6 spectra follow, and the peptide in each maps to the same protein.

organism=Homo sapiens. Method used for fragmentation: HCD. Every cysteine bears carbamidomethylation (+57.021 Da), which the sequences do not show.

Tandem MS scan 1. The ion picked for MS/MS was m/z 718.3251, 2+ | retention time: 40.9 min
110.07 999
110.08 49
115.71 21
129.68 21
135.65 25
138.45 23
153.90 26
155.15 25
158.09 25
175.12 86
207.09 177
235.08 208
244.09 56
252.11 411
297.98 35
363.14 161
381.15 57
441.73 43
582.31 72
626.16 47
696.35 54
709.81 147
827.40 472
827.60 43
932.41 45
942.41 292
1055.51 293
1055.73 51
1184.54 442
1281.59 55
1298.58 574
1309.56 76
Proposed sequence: HNELDMNLYMR 99%
Matched peaks:
110.07 999 immonium H
110.08 49 unassigned
115.71 21 unassigned
129.68 21 unassigned
135.65 25 unassigned
138.45 23 unassigned
153.90 26 unassigned
155.15 25 unassigned
158.09 25 y1-NH3
175.12 86 y1
207.09 177 unassigned
235.08 208 b2-NH3
244.09 56 internal NE
252.11 411 b2
297.98 35 unassigned
363.14 161 b3-H2O
381.15 57 b3
441.73 43 unassigned
582.31 72 y4
626.16 47 unassigned
696.35 54 y5
709.81 147 precursor-NH3 2+
827.40 472 y6
827.60 43 unassigned
932.41 45 unassigned
942.41 292 y7
1055.51 293 y8
1055.73 51 unassigned
1184.54 442 y9
1281.59 55 unassigned
1298.58 574 y10
1309.56 76 unassigned

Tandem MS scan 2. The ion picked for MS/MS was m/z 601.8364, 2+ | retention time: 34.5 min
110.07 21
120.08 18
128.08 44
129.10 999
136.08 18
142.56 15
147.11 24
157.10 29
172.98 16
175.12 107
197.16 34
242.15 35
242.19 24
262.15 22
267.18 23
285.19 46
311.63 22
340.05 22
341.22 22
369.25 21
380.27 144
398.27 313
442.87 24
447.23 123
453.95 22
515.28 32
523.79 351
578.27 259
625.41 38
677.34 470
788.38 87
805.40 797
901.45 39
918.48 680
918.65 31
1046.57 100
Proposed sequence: GVKLQVMANSR 99%
Matched peaks:
110.07 21 unassigned
120.08 18 unassigned
128.08 44 unassigned
129.10 999 a2
136.08 18 unassigned
142.56 15 unassigned
147.11 24 unassigned
157.10 29 b2
172.98 16 unassigned
175.12 107 y1
197.16 34 unassigned
242.15 35 internal LQ
242.19 24 internal KL
262.15 22 y2
267.18 23 b3-H2O
285.19 46 b3
311.63 22 unassigned
340.05 22 unassigned
341.22 22 internal LQV
369.25 21 unassigned
380.27 144 b4-H2O
398.27 313 b4
442.87 24 unassigned
447.23 123 y4
453.95 22 unassigned
515.28 32 y9-NH3 2+
523.79 351 y9 2+
578.27 259 y5
625.41 38 b6
677.34 470 y6
788.38 87 unassigned
805.40 797 y7
901.45 39 y8-NH3
918.48 680 y8
918.65 31 unassigned
1046.57 100 unassigned

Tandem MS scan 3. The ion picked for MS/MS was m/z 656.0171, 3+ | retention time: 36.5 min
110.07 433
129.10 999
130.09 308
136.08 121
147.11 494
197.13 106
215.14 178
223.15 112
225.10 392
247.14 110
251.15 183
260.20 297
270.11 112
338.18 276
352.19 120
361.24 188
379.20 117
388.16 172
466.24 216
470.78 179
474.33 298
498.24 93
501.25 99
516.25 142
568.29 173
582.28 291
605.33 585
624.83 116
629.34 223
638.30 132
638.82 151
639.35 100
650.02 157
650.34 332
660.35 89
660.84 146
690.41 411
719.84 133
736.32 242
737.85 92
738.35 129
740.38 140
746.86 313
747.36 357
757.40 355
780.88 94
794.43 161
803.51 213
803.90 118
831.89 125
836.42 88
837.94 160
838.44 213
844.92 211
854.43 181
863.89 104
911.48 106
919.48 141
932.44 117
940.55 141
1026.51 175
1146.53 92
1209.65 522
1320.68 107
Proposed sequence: KYSHLQPGDHLTDITLK 99%
Matched peaks:
110.07 433 immonium H
129.10 999 y1-H2O
130.09 308 y1-NH3
136.08 121 immonium Y
147.11 494 y1
197.13 106 internal LT-H2O
215.14 178 internal LT
223.15 112 internal HL-CO
225.10 392 internal SH
247.14 110 unassigned
251.15 183 internal HL
260.20 297 y2
270.11 112 internal PGD
338.18 276 internal SHL
352.19 120 unassigned
361.24 188 y3
379.20 117 unassigned
388.16 172 internal YSH
466.24 216 internal SHLQ
470.78 179 y8 2+
474.33 298 y4
498.24 93 b4-H2O
501.25 99 internal YSHL
516.25 142 b4
568.29 173 unassigned
582.28 291 b10 2+
605.33 585 y11 2+
624.83 116 unassigned
629.34 223 b5
638.30 132 unassigned
638.82 151 b11 2+
639.35 100 unassigned
650.02 157 precursor-H2O 3+
650.34 332 precursor-NH3 3+
660.35 89 y12-H2O 2+
660.84 146 y12-NH3 2+
690.41 411 y6
719.84 133 unassigned
736.32 242 unassigned
737.85 92 b13-H2O 2+
738.35 129 b13-NH3 2+
740.38 140 b6-NH3
746.86 313 b13 2+
747.36 357 b13 2+ iso1
757.40 355 b6
780.88 94 unassigned
794.43 161 y14 2+
803.51 213 unassigned
803.90 118 unassigned
831.89 125 unassigned
836.42 88 unassigned
837.94 160 y15 2+
838.44 213 y15 2+ iso1
844.92 211 b15-H2O 2+
854.43 181 unassigned
863.89 104 unassigned
911.48 106 b8
919.48 141 y16 2+
932.44 117 unassigned
940.55 141 y8
1026.51 175 b9
1146.53 92 b10-NH3
1209.65 522 y11
1320.68 107 y12-NH3

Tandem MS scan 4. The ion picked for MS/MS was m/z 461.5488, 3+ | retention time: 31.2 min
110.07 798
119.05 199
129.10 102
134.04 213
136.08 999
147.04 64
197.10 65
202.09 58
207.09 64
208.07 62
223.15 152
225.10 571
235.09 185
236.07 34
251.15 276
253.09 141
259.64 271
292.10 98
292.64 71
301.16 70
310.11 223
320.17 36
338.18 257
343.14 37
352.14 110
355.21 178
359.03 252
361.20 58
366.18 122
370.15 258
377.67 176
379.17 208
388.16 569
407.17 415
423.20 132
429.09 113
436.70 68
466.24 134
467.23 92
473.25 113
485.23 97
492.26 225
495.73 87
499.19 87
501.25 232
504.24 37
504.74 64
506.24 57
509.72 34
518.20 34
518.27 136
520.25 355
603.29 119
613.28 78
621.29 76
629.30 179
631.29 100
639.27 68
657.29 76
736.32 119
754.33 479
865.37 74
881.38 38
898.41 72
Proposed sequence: YSHLQPGDHLTD 99%
Matched peaks:
110.07 798 immonium H
119.05 199 unassigned
129.10 102 unassigned
134.04 213 y1
136.08 999 immonium Y
147.04 64 unassigned
197.10 65 internal SH-CO
202.09 58 unassigned
207.09 64 internal SH-H2O
208.07 62 unassigned
223.15 152 internal HL-CO
225.10 571 internal SH
235.09 185 y2
236.07 34 unassigned
251.15 276 internal HL
253.09 141 internal DH
259.64 271 unassigned
292.10 98 unassigned
292.64 71 unassigned
301.16 70 unassigned
310.11 223 internal GDH
320.17 36 internal SHL-H2O
338.18 257 internal SHL
343.14 37 unassigned
352.14 110 unassigned
355.21 178 unassigned
359.03 252 unassigned
361.20 58 unassigned
366.18 122 internal DHL
370.15 258 b3-H2O
377.67 176 y7 2+
379.17 208 unassigned
388.16 569 b3
407.17 415 internal PGDH
423.20 132 internal GDHL
429.09 113 unassigned
436.70 68 unassigned
466.24 134 internal SHLQ
467.23 92 y4-H2O
473.25 113 a4
485.23 97 y4
492.26 225 unassigned
495.73 87 unassigned
499.19 87 unassigned
501.25 232 b4
504.24 37 unassigned
504.74 64 unassigned
506.24 57 unassigned
509.72 34 b9-NH3 2+
518.20 34 unassigned
518.27 136 unassigned
520.25 355 internal PGDHL
603.29 119 unassigned
613.28 78 unassigned
621.29 76 unassigned
629.30 179 b5
631.29 100 unassigned
639.27 68 y6-H2O
657.29 76 y6
736.32 119 y7-H2O
754.33 479 y7
865.37 74 y8-NH3
881.38 38 b8-NH3
898.41 72 b8

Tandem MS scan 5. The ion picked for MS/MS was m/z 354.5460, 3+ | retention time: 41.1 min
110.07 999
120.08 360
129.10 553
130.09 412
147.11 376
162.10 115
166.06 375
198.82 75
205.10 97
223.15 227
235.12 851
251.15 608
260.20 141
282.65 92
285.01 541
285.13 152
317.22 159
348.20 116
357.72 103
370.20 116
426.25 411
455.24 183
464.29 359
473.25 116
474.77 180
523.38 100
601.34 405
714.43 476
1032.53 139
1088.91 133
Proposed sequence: LPHLHFGLK 99%
Matched peaks:
110.07 999 immonium H
120.08 360 immonium F
129.10 553 y1-H2O
130.09 412 y1-NH3
147.11 376 y1
162.10 115 unassigned
166.06 375 unassigned
198.82 75 unassigned
205.10 97 internal FG
223.15 227 internal HL-CO
235.12 851 internal PH
251.15 608 internal HL
260.20 141 y2
282.65 92 unassigned
285.01 541 unassigned
285.13 152 internal HF
317.22 159 y3
348.20 116 b3
357.72 103 unassigned
370.20 116 unassigned
426.25 411 y7 2+
455.24 183 internal LHFG
464.29 359 y4
473.25 116 unassigned
474.77 180 y8 2+
523.38 100 unassigned
601.34 405 y5
714.43 476 y6
1032.53 139 unassigned
1088.91 133 unassigned

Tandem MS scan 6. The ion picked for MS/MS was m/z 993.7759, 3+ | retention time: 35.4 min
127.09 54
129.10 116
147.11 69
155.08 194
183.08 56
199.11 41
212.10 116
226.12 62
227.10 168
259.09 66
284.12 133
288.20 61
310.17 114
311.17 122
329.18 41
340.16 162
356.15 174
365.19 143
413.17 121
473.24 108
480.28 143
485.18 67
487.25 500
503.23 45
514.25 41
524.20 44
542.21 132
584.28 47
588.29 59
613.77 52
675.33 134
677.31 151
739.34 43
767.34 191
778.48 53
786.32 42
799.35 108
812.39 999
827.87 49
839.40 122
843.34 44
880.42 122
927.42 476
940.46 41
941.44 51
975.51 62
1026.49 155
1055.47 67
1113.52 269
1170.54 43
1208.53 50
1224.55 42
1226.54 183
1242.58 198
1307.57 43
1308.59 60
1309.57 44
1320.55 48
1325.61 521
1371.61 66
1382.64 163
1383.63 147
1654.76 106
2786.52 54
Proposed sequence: ATAAATNHTTDNGVGPEEESVDPNQYYK 99%
Matched peaks:
127.09 54 unassigned
129.10 116 y1-H2O
147.11 69 y1
155.08 194 b2-H2O
183.08 56 unassigned
199.11 41 internal PE-CO
212.10 116 internal PN
226.12 62 b3-H2O
227.10 168 internal PE
259.09 66 internal EE
284.12 133 internal GPE
288.20 61 unassigned
310.17 114 y2
311.17 122 internal GVGP
329.18 41 unassigned
340.16 162 internal HTT
356.15 174 internal PEE
365.19 143 unassigned
413.17 121 internal GPEE
473.24 108 y3
480.28 143 unassigned
485.18 67 internal PEEE
487.25 500 b6
503.23 45 unassigned
514.25 41 unassigned
524.20 44 unassigned
542.21 132 unassigned
584.28 47 b7-NH3
588.29 59 unassigned
613.77 52 b13 2+
675.33 134 unassigned
677.31 151 y11-H2O 2+
739.34 43 unassigned
767.34 191 unassigned
778.48 53 unassigned
786.32 42 unassigned
799.35 108 y13 2+
812.39 999 y6
827.87 49 y14 2+
839.40 122 b9
843.34 44 unassigned
880.42 122 unassigned
927.42 476 y7
940.46 41 b10
941.44 51 unassigned
975.51 62 unassigned
1026.49 155 y8
1055.47 67 b11
1113.52 269 y9
1170.54 43 unassigned
1208.53 50 b13-H2O
1224.55 42 y10-H2O
1226.54 183 b13
1242.58 198 y10
1307.57 43 unassigned
1308.59 60 b14-NH3
1309.57 44 unassigned
1320.55 48 unassigned
1325.61 521 b14
1371.61 66 y11
1382.64 163 b15
1383.63 147 unassigned
1654.76 106 unassigned
2786.52 54 unassigned

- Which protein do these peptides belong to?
  Lysine--tRNA ligase (KARS1, Q15046).

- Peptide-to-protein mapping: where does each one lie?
  ATAAATNHTTDNGVGPEEESVDPNQYYK (51-78), KYSHLQPGDHLTDITLK (111-127), YSHLQPGDHLTD (112-123), GVKLQVMANSR (151-161), LPHLHFGLK (213-221), HNELDMNLYMR (287-297).

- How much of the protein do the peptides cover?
  The sequence coverage is 76 of 597 residues, equal to 13%.